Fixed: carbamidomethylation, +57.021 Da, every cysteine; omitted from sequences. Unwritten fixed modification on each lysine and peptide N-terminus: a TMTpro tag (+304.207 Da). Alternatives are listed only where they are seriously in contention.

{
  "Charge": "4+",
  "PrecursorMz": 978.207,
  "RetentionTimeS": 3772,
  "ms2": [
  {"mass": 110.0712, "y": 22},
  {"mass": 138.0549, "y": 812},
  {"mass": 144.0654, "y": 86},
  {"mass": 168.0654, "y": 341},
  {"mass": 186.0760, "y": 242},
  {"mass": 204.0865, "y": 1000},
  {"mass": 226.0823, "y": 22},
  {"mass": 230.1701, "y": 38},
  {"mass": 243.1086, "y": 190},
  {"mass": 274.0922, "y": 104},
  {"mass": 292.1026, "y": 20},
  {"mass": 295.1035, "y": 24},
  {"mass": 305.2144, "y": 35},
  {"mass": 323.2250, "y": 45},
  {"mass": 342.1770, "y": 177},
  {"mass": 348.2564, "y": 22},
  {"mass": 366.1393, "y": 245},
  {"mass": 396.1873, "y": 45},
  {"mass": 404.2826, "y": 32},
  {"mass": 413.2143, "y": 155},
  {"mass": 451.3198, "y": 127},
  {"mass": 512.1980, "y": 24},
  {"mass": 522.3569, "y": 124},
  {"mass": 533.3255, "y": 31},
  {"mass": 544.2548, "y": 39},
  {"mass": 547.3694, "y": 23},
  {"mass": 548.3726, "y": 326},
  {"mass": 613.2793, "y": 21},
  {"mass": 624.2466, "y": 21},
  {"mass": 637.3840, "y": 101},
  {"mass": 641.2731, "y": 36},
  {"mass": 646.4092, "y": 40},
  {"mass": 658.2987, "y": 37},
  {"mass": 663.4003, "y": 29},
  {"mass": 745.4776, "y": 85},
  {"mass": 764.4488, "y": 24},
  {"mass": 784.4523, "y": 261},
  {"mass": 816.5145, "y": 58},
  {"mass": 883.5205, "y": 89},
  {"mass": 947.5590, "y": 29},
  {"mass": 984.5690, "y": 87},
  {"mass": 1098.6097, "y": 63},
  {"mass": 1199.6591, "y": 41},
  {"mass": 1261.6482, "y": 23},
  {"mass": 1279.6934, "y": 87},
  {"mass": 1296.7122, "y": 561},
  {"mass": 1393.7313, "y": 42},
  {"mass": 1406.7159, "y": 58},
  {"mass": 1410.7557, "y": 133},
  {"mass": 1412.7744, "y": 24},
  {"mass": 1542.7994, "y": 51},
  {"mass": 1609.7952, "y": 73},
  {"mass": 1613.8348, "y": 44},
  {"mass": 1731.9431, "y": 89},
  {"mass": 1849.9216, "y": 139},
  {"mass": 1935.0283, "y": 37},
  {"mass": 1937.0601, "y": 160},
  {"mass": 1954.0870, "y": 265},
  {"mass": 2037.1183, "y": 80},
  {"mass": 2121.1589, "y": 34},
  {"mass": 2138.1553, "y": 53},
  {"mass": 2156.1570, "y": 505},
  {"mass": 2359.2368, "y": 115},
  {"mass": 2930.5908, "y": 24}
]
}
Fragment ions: 451.3198 y1 | 548.3726 y2 | 663.4003 y3 | 764.4488 y4 | 404.2826 b1 | 533.3255 b2 | 646.4092 b3 | 745.4776 b4 | 816.5145 b5 | 947.5590 b6 | 1406.7159 b10 | 138.0549 HexNAc fragment oxonium | 144.0654 HexNAc fragment oxonium | 168.0654 HexNAc-2H2O oxonium | 186.0760 HexNAc-H2O oxonium | 204.0865 HexNAc oxonium | 366.1393 HexHexNAc oxonium | 512.1980 HexHexNAcFuc oxonium | 1261.6482 Y3(2+) | 1954.0870 Y0 | 305.2144 tag ion
Match: VELVAMNETDPK with an N-glycan of about 1956 Da, composition not settled
How sure: probable
Observed mass: 3908.799 Da

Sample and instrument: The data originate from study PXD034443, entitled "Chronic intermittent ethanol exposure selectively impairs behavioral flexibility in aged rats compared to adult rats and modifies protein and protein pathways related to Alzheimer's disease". The sample is from Rattus norvegicus. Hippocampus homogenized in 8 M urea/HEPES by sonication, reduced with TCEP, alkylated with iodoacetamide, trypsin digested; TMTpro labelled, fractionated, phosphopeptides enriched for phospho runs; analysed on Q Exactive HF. Enzymatic digestion was performed using trypsin. Note that the instrument was Q Exactive HF.